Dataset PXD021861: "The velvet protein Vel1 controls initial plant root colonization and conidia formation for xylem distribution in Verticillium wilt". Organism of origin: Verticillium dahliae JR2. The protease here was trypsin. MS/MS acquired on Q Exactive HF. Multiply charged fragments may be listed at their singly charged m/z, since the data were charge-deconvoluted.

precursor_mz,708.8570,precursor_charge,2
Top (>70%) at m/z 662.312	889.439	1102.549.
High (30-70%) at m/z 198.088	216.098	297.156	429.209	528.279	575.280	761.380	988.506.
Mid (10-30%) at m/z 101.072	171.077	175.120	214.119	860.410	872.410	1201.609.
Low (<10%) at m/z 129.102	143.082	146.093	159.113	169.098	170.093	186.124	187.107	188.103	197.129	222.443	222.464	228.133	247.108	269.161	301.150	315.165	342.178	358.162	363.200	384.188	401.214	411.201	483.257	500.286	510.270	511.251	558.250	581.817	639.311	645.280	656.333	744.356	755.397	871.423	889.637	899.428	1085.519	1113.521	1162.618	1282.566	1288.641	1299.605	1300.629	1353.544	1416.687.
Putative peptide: (+57.02)-ASVNVQVSPTSDR [0.80]
Precursor neutral mass: 1415.699 Da
Interpreted peaks: 175.120 [y1], 575.280 [y5], 662.312 [y6], 761.380 [y7], 889.439 [y8], 988.506 [y9], 1102.549 [y10], 1201.609 [y11], 1288.641 [y12], 216.098 [b2], 315.165 [b3], 429.209 [b4], 528.279 [b5], 656.333 [b6], 755.397 [b7], 558.250 [y5-NH3], 645.280 [y6-NH3], 744.356 [y7-NH3], 871.423 [y8-H2O], 872.410 [y8-NH3], 1085.519 [y10-NH3], 198.088 [b2-H2O], 297.156 [b3-H2O], 411.201 [b4-H2O], 510.270 [b5-H2O], 511.251 [b5-NH3], 639.311 [b6-NH3], 101.072 [a1], 188.103 [a2], 401.214 [a4], 500.286 [a5], 159.113 [internal-SV-CO], 169.098 [internal-SV-H2O], 186.124 [internal-VN-CO], 187.107 [internal-SV], 214.119 [internal-VN], 228.133 [internal-VQ], 301.150 [internal-SVN], 342.178 [internal-NVQ]